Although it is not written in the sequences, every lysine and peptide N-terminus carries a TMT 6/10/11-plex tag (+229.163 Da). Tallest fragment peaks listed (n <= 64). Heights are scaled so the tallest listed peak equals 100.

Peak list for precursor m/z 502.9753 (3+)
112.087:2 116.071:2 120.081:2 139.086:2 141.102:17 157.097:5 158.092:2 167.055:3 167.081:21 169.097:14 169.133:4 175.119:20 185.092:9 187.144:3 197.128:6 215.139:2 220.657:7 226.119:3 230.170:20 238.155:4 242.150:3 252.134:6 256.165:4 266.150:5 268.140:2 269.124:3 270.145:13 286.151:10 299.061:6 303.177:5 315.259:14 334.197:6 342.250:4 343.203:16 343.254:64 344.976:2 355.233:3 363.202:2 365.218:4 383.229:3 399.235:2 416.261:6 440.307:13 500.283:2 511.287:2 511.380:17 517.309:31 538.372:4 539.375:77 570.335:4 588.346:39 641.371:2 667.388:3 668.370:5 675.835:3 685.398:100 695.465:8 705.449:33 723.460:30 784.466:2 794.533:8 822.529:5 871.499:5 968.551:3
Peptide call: LPVPSVPATIQR - confident
Modifications: only the fixed ones | Precursor error: -6.1 ppm | Bonds covered: 11 of 11 | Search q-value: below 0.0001 | Protein: Carnitine O-palmitoyltransferase 1, muscle isoform (CPT1B, F6S972) | Protein's organism: Equus caballus | Observed mass: 1505.904 Da | Residues whose order the peaks leave open: none
Labelled peaks:
175.12 → y(1)
303.18 → y(2)
416.26 → y(3)
517.31 → y(4)
588.35 → y(5)
685.40 → y(6)
343.20 → y(6)²⁺
784.47 → y(7)
871.50 → y(8)
968.55 → y(9)
343.25 → b(1)
440.31 → b(2)
539.38 → b(3)
723.46 → b(5)
822.53 → b(6)
158.09 → y(1)-NH3
286.15 → y(2)-NH3
399.24 → y(3)-NH3
500.28 → y(4)-NH3
570.34 → y(5)-H2O
667.39 → y(6)-H2O
668.37 → y(6)-NH3
334.20 → y(6)-H2O²⁺
705.45 → b(5)-H2O
315.26 → a(1)
511.38 → a(3)
695.47 → a(5)
794.53 → a(6)
141.10 → PA-CO internal
157.10 → PS-CO internal
167.08 → PS-H2O internal
169.10 → PA internal
169.13 → PV-CO internal
185.09 → PS internal
187.14 → TI-CO internal
197.13 → PV internal
215.14 → TI internal
242.15 → IQ internal
252.13 → PAT-H2O internal
270.15 → PAT internal
383.23 → VPSV internal
511.29 → PATIQ internal
112.09 → imm. R-NH3
230.17 → cleaved tag

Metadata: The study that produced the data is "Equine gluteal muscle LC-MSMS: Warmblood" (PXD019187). Sample from Equus caballus. The study asks which molecular changes drive myofibrillar myopathy (MFM) in Warmblood horses. Gluteus medius biopsies from 5 MFM and 4 control Warmblood horses were profiled by TMT10 quantitative proteomics alongside a separate mRNA-seq dataset. Experimental condition: strain: Warmblood; material: gluteus medius muscle; mixed groups: myofibrillar myopathy and control horses in one TMT10 set; extract: RIPA buffer protein extract, tryptic peptides. The protease used was trypsin. Instrument | Q Exactive HF.